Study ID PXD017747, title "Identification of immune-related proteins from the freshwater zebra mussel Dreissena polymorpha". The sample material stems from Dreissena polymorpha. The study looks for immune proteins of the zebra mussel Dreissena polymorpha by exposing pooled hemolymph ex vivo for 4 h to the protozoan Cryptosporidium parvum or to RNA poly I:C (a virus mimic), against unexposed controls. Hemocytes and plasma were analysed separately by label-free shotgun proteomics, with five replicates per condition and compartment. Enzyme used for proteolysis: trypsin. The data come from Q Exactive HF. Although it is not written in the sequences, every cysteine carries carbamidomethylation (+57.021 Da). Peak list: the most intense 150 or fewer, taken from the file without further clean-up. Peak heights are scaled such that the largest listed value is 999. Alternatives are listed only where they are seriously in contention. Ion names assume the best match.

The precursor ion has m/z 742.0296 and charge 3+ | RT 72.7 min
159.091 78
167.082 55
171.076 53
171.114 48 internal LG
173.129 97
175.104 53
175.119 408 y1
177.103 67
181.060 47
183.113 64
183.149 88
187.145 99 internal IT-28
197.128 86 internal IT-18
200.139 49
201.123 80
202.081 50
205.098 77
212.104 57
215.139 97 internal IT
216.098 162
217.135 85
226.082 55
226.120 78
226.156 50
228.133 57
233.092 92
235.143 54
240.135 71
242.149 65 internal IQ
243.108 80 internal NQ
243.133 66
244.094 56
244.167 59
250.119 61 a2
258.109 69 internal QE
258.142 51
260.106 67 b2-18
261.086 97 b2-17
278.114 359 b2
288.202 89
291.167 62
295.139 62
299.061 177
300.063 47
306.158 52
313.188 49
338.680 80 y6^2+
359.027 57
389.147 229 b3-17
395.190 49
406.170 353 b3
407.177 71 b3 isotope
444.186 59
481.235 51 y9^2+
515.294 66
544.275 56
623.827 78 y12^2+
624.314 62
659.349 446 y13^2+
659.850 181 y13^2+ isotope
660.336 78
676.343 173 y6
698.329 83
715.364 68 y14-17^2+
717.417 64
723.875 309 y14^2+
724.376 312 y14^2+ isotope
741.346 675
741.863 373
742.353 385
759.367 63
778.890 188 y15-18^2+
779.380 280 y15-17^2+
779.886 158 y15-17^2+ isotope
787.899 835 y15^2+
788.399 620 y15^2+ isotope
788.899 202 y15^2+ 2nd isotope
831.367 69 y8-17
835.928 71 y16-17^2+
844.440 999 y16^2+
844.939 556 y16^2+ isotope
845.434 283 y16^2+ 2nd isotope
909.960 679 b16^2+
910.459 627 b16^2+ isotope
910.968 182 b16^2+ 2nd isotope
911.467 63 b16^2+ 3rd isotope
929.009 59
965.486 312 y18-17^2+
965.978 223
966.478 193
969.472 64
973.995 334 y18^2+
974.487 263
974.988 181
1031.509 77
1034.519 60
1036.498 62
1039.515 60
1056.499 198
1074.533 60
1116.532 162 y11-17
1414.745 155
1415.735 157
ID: YNQMIQEAITALGDRNGSSR [99%]
Modified residues: none | Elemental formula: C91H150N30O33S | From protein: H15 domain-containing protein (DPMN_015106, A0A9D4S571) | Taxon: Dreissena polymorpha | Precursor neutral mass: 2223.067 Da | Residues whose order the peaks leave open: Y1-N2, I9-A11, L12-D14, R15-N16, G17-S19